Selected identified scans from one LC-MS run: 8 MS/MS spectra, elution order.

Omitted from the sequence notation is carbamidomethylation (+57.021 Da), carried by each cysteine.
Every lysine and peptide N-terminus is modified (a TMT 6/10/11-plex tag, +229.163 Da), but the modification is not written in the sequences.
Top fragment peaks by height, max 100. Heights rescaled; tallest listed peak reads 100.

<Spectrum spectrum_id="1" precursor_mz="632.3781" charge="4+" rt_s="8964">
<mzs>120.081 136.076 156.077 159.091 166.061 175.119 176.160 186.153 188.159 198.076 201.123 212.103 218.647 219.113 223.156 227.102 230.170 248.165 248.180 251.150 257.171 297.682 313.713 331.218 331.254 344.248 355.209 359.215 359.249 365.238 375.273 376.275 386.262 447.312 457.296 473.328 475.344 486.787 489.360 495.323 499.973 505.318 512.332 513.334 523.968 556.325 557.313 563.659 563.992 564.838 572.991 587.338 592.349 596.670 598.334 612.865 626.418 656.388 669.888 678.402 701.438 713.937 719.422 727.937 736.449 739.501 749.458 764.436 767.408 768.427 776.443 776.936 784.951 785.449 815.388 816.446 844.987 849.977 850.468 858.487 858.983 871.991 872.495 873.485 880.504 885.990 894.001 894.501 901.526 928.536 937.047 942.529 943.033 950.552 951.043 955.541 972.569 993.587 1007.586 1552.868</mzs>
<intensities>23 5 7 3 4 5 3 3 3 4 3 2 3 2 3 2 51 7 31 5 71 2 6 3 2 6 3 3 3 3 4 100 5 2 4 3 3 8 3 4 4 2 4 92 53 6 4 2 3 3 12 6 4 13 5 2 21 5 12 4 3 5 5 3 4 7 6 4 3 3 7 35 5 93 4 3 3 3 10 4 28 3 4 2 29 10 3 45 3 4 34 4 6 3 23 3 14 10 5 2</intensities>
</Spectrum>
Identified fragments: 376.275 y1, 513.334 y2, 257.171 y2(2+), 626.418 y3, 313.713 y3(2+), 739.501 y4, 972.569 b7, 486.787 b7(2+), 564.838 b8(2+), 678.402 b10(2+), 727.937 b11(2+), 785.449 b12(2+), 523.968 b12(3+), 858.983 b13(2+), 572.991 b13(3+), 894.501 b14(2+), 596.670 b14(3+), 951.043 b15(2+), 1007.586 b16(2+), 359.249 y1-NH3, 495.323 y2-H2O, 656.388 b4-NH3, 955.541 b7-NH3, 556.325 b8-NH3(2+), 612.865 b9-NH3(2+), 669.888 b10-NH3(2+), 719.422 b11-NH3(2+), 1552.868 b12-NH3, 776.443 b12-H2O(2+), 776.936 b12-NH3(2+), 849.977 b13-H2O(2+), 850.468 b13-NH3(2+), 885.990 b14-NH3(2+), 942.529 b15-NH3(2+), 201.123 internal VT, 219.113 internal FA, 223.156 internal IH-CO, 251.150 internal IH, 120.081 Imm-F, 230.170 cleaved tag, 943.033 b15-NH3(2+) isotope
ID: RVTSIADRLNVDFALIHK [99%]
Formula: C108[13C]8H194N30[15N]2O30
Cleavages seen: 10 of 17
Measured neutral mass: 2525.483 Da
Order not fixed by the main ion series: R1-D7, L9-N10

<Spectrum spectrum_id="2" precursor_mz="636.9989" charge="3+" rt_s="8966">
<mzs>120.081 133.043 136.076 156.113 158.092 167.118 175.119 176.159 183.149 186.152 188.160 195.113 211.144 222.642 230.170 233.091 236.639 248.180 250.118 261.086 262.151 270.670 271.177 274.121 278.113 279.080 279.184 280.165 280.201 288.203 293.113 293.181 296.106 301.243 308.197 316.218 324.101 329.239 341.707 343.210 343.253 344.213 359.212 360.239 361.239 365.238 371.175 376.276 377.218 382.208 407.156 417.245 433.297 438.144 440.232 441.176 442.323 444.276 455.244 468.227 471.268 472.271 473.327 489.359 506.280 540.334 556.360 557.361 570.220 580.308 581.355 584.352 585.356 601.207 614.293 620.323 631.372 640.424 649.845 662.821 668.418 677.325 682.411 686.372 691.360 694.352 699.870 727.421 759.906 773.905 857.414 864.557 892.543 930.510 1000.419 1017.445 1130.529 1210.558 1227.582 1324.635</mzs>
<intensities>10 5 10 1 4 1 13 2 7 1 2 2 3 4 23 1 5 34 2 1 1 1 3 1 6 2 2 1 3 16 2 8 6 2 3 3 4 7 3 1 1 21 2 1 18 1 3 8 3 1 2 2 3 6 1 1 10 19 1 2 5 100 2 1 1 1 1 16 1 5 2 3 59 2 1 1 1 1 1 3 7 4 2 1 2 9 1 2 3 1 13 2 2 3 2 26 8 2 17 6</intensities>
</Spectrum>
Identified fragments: 175.119 y1, 288.203 y2, 417.245 y3, 580.308 y4, 694.352 y5, 857.414 y6, 1017.445 y7, 1130.529 y8, 1227.582 y9, 614.293 y9(2+), 1324.635 y10, 662.821 y10(2+), 344.213 b1, 472.271 b2, 585.356 b3, 682.411 b4, 892.543 b6, 158.092 y1-NH3, 271.177 y2-NH3, 677.325 y5-NH3, 1000.419 y7-NH3, 1210.558 y9-NH3, 455.244 b2-NH3, 316.218 a1, 444.276 a2, 557.361 a3, 167.118 internal PP-CO, 183.149 internal LP-CO, 195.113 internal PP, 211.144 internal LP, 250.118 internal YN-CO, 274.121 internal IC, 278.113 internal YN, 293.113 internal YE, 296.106 internal CY-CO, 308.197 internal LPP, 324.101 internal CY, 371.175 internal PIC, 407.156 internal NYE, 438.144 internal CYN, 441.176 internal YNY, 468.227 internal PPIC, 570.220 internal YNYE, 601.207 internal CYNY, 133.043 Imm-C(cam), 136.076 Imm-Y, 230.170 cleaved tag
ID: NQLPPICYNYEIR [99%]
Formula: C83[13C]4H134N21[15N]O24S
Cleavages seen: 12 of 12
Measured neutral mass: 1907.975 Da
Order not fixed by the main ion series: none

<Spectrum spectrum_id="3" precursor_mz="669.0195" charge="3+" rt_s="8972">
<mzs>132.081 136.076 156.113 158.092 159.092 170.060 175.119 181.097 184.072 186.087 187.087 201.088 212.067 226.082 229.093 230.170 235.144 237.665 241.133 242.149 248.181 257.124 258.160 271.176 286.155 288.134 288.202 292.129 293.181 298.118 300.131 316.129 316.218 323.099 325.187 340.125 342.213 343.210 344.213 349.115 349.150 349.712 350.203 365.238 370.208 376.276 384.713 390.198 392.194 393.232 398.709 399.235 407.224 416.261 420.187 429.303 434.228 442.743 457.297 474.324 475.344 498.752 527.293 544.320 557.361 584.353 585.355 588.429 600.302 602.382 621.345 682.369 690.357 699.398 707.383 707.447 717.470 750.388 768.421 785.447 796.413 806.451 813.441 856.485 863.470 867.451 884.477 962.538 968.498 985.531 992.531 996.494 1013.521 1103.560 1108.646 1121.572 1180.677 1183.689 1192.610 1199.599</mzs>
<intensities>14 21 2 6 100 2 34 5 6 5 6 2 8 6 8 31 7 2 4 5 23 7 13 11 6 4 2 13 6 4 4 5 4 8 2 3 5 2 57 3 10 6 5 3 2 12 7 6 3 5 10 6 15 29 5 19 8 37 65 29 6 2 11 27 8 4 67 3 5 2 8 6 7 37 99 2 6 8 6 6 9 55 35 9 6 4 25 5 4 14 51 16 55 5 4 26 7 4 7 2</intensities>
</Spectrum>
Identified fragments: 175.119 y1, 288.202 y2, 416.261 y4, 544.320 y5, 707.383 y6, 806.451 y7, 992.531 y8, 1121.572 y9, 1192.610 y10, 344.213 b1, 457.297 b2, 585.355 b3, 699.398 b4, 813.441 b5, 884.477 b6, 1013.521 b7, 1199.599 b8, 158.092 y1-NH3, 271.176 y2-NH3, 342.213 y3-NH3, 399.235 y4-NH3, 527.293 y5-NH3, 690.357 y6-NH3, 1103.560 y9-H2O, 682.369 b4-NH3, 796.413 b5-NH3, 867.451 b6-NH3, 996.494 b7-NH3, 316.218 a1, 429.303 a2, 557.361 a3, 785.447 a5, 856.485 a6, 985.531 a7, 186.087 internal NA, 201.088 internal AE, 229.093 internal NN, 242.149 internal LQ, 257.124 internal QGA, 258.160 internal WV-CO, 286.155 internal WV, 288.134 internal EW-CO, 292.129 internal YQ, 298.118 internal EW-H2O, 300.131 internal NNA, 316.129 internal EW, 349.150 internal YQG, 370.208 internal QGAI, 420.187 internal YQGA, 136.076 Imm-Y, 159.092 Imm-W, 230.170 cleaved tag
ID: NLQNNAEWVYQGAIR [99%]
Formula: C86[13C]4H138N25[15N]O26
Cleavages seen: 13 of 14
Measured neutral mass: 2004.037 Da
Order not fixed by the main ion series: G12-A13
Further peaks fit a co-eluting peptide: YLDEIVK/2 at m/z 669.41, with 376.276 y1, 475.344 y2, 588.429 y3, 621.345 b3, 717.470 y4, 750.388 b4, 863.470 b5, 962.538 b6

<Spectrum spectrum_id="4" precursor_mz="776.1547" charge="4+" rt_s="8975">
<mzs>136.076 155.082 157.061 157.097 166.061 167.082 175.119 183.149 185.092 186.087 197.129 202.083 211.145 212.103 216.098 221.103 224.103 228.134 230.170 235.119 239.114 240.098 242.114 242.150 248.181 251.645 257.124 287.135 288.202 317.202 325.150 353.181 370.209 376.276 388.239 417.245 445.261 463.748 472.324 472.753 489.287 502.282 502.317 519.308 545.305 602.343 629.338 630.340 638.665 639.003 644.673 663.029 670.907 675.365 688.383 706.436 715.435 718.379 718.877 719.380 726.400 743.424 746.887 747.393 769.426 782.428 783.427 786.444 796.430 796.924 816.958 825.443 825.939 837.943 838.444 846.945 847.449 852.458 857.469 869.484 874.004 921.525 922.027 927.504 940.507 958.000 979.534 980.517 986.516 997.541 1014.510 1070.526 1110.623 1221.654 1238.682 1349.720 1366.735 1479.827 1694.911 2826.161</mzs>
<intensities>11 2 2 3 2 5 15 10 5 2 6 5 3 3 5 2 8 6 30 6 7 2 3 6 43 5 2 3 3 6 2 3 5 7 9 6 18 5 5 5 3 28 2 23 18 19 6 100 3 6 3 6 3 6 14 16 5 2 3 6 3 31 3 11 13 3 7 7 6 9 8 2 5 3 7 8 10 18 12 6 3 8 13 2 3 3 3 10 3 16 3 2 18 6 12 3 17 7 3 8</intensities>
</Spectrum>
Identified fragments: 175.119 y1, 417.245 y3, 545.305 y4, 786.444 y6, 317.202 b1, 388.239 b2, 445.261 b3, 502.282 b4, 630.340 b5, 743.424 b6, 857.469 b7, 287.135 y2-NH3, 769.426 y6-NH3, 869.484 y7-CH4SO, 997.541 y8-CH4SO, 1110.623 y9-CH4SO, 1238.682 y10-CH4SO, 1366.735 y11-CH4SO, 1479.827 y12-CH4SO, 1694.911 y14-CH4SO, 726.400 b6-NH3, 1014.510 b9-NH3, 602.343 a5, 715.435 a6, 186.087 internal AGG, 224.103 internal SGP-H2O, 242.114 internal SGP, 370.209 internal QLQ, 230.170 cleaved tag
ID: SAGGQLNSSGPSASQLQQLQM[+15.9949]QLQLER [90%]
Formula: C125[13C]4H218N39[15N]O46S
Cleavages seen: 11 of 26
Measured neutral mass: 3100.590 Da
Order not fixed by the main ion series: S8-M21, Q22-L23, L25-E26

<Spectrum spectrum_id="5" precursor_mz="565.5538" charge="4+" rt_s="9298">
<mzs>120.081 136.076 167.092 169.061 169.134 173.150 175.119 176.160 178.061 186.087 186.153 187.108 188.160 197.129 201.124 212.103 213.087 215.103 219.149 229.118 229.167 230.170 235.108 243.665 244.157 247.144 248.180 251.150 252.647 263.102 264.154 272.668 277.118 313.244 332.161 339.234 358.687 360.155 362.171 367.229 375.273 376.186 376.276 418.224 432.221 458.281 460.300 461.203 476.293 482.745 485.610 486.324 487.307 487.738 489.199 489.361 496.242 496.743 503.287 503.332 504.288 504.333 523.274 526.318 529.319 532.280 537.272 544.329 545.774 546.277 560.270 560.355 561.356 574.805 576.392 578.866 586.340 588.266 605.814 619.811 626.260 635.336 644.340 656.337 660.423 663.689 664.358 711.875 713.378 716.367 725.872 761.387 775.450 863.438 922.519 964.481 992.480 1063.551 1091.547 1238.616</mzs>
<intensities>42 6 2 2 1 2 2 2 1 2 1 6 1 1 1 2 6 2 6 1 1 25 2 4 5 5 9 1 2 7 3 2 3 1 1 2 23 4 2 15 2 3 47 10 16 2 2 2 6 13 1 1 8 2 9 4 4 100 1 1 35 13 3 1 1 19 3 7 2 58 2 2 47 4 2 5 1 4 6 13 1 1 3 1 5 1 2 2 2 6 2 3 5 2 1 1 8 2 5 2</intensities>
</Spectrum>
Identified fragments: 376.276 y1, 504.333 y2, 561.356 y3, 660.423 y4, 775.450 y5, 922.519 y6, 367.229 b1, 504.288 b2, 252.647 b2(2+), 716.367 b4, 358.687 b4(2+), 863.438 b5, 432.221 b5(2+), 992.480 b6, 496.743 b6(2+), 1091.547 b7, 546.277 b7(2+), 1238.616 b8, 619.811 b8(2+), 486.324 y2-H2O, 487.307 y2-NH3, 244.157 y2-NH3(2+), 544.329 y3-NH3, 272.668 y3-NH3(2+), 487.738 b6-H2O(2+), 537.272 b7-H2O(2+), 339.234 a1, 476.293 a2, 964.481 a6, 1063.551 a7, 186.087 internal GQ, 187.108 internal DV-CO, 201.124 internal EV-CO, 213.087 internal PD, 215.103 internal DV, 219.149 internal VF-CO, 229.118 internal EV, 235.108 internal DF-CO, 247.144 internal VF, 263.102 internal DF, 277.118 internal FE, 360.155 internal PDF, 362.171 internal VFD, 376.186 internal FEV, 489.199 internal PDFE, 588.266 internal PDFEV, 120.081 Imm-F, 230.170 cleaved tag
ID: HHPDFEVFVFDVGQK [99%]
Formula: C101[13C]8H157N23[15N]2O27
Cleavages seen: 13 of 14
Measured neutral mass: 2258.186 Da
Order not fixed by the main ion series: P3-D4

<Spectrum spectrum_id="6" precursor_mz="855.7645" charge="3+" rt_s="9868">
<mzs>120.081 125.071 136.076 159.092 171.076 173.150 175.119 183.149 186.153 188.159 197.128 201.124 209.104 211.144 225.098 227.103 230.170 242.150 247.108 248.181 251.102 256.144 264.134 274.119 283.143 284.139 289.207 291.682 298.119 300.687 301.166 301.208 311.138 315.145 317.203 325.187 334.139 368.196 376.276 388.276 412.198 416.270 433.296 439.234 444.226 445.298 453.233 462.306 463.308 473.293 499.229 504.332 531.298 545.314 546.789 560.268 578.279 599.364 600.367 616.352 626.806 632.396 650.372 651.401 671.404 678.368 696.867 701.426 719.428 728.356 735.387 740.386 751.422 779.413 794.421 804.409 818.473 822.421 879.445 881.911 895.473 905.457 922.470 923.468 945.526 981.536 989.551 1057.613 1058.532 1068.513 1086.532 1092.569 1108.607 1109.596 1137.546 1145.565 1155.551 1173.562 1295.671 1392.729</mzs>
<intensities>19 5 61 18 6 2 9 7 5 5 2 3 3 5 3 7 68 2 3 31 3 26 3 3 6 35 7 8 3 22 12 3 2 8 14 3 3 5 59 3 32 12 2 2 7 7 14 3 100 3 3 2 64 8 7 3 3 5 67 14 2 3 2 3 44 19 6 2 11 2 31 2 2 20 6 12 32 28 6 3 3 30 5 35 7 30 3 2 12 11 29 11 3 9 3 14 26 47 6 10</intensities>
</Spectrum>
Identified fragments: 376.276 y1, 463.308 y2, 600.367 y3, 300.687 y3(2+), 671.404 y4, 818.473 y5, 981.536 y6, 1109.596 y7, 1295.671 y8, 1392.729 y9, 696.867 y9(2+), 740.386 y10(2+), 317.203 b1, 416.270 b2, 531.298 b3, 678.368 b4, 735.387 b5, 822.421 b6, 923.468 b7, 1086.532 b8, 1173.562 b9, 445.298 y2-H2O, 291.682 y3-H2O(2+), 1092.569 y7-NH3, 546.789 y7-NH3(2+), 804.409 b6-H2O, 905.457 b7-H2O, 1068.513 b8-H2O, 1155.551 b9-H2O, 289.207 a1, 388.276 a2, 650.372 a4, 794.421 a6, 895.473 a7, 1058.532 a8, 1145.565 a9, 209.104 internal AH, 225.098 internal HS, 251.102 internal YS, 256.144 internal PW-CO, 283.143 internal YF-CO, 284.139 internal PW, 311.138 internal YF, 315.145 internal WQ, 412.198 internal PWQ, 499.229 internal SPWQ, 120.081 Imm-F, 136.076 Imm-Y, 159.092 Imm-W, 230.170 cleaved tag
ID: SVDFGSTYSPWQYFAHSK [99%]
Formula: C115[13C]8H171N25[15N]2O33
Cleavages seen: 17 of 17
Measured neutral mass: 2564.272 Da
Order not fixed by the main ion series: none

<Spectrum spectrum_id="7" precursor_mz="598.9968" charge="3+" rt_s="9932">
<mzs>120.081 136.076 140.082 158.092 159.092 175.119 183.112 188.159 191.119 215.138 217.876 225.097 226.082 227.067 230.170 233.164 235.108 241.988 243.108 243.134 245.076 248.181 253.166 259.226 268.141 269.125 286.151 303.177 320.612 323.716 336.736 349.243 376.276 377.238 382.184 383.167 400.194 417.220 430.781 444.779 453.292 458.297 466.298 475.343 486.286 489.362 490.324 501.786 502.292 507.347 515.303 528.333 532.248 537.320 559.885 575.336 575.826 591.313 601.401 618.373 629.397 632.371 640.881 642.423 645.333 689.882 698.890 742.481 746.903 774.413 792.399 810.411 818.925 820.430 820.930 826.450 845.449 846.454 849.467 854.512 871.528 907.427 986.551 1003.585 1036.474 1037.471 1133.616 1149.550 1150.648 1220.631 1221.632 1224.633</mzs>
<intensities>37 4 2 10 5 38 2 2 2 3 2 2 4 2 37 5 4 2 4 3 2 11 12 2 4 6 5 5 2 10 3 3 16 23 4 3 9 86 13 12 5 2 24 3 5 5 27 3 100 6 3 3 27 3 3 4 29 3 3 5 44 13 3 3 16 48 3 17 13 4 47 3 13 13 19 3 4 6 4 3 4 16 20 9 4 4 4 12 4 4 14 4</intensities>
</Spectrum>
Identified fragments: 175.119 y1, 303.177 y2, 417.220 y3, 532.248 y4, 645.333 y5, 792.399 y6, 907.427 y7, 1036.474 y8, 1149.550 y9, 377.238 b1, 490.324 b2, 323.716 b3(2+), 444.779 b5(2+), 1003.585 b6, 502.292 b6(2+), 1150.648 b7, 575.826 b7(2+), 632.371 b8(2+), 689.882 b9(2+), 746.903 b10(2+), 158.092 y1-NH3, 286.151 y2-NH3, 400.194 y3-NH3, 629.397 b3-NH3, 742.481 b4-NH3, 871.528 b5-NH3, 986.551 b6-NH3, 1133.616 b7-NH3, 349.243 a1, 215.138 internal LE-CO, 227.067 internal ED-H2O, 243.108 internal NQ, 243.134 internal LE, 245.076 internal ED, 120.081 Imm-F, 230.170 cleaved tag, 1037.471 y8 isotope
ID: FLRLEDFLDNQR [99%]
Formula: C78[13C]4H128N21[15N]O23
Cleavages seen: 11 of 11
Measured neutral mass: 1793.969 Da
Order not fixed by the main ion series: none

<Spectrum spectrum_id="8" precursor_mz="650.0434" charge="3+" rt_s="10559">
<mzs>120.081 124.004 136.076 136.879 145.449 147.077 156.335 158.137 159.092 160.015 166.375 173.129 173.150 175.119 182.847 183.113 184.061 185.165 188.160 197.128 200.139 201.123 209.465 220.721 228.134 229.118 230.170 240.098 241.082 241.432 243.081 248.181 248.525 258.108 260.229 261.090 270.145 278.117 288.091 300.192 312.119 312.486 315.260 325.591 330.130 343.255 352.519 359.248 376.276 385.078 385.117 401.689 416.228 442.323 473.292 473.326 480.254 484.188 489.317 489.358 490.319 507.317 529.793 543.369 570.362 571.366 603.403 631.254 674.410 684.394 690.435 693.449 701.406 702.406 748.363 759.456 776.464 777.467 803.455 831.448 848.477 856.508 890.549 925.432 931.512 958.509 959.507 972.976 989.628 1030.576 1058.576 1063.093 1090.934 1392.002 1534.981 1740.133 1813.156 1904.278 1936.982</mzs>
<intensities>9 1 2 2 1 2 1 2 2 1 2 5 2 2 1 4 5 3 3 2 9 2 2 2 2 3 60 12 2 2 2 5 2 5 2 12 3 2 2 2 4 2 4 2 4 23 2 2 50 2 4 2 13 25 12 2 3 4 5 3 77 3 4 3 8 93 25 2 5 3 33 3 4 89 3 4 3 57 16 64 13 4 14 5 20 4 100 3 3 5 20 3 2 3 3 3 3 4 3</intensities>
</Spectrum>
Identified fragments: 376.276 y1, 490.319 y2, 603.403 y3, 690.435 y4, 777.467 y5, 890.549 y6, 989.628 y7, 343.255 b1, 442.323 b2, 571.366 b3, 702.406 b4, 831.448 b5, 959.507 b6, 1058.576 b7, 359.248 y1-NH3, 473.292 y2-NH3, 759.456 y5-H2O, 684.394 b4-H2O, 315.260 a1, 543.369 a3, 674.410 a4, 803.455 a5, 931.512 a6, 1030.576 a7, 173.129 internal LS-CO, 183.113 internal LS-H2O, 200.139 internal QV-CO, 201.123 internal LS, 228.134 internal QV, 229.118 internal VE, 240.098 internal EQ-H2O, 243.081 internal EM-H2O, 258.108 internal EQ, 261.090 internal EM, 300.192 internal VLS, 230.170 cleaved tag
ID: LVEMEQVLSSLNK [99%]
Formula: C80[13C]8H152N18[15N]2O26S
Cleavages seen: 12 of 12
Measured neutral mass: 1947.108 Da
Order not fixed by the main ion series: none

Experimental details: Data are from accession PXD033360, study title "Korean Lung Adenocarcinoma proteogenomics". Sample source (organism): Homo sapiens. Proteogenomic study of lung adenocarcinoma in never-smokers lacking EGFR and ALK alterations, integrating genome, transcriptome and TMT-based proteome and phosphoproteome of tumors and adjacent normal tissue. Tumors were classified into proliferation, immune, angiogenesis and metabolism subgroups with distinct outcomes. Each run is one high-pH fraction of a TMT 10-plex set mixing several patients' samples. Sample conditions: material: lung tissue; clinical group: never-smoker lung adenocarcinoma without EGFR or ALK alteration; extract: tryptic peptides, high-pH reversed-phase fraction, global proteome; fraction: 19. Cleavage enzyme: trypsin. Which instrument and fragmentation? Q Exactive and HCD.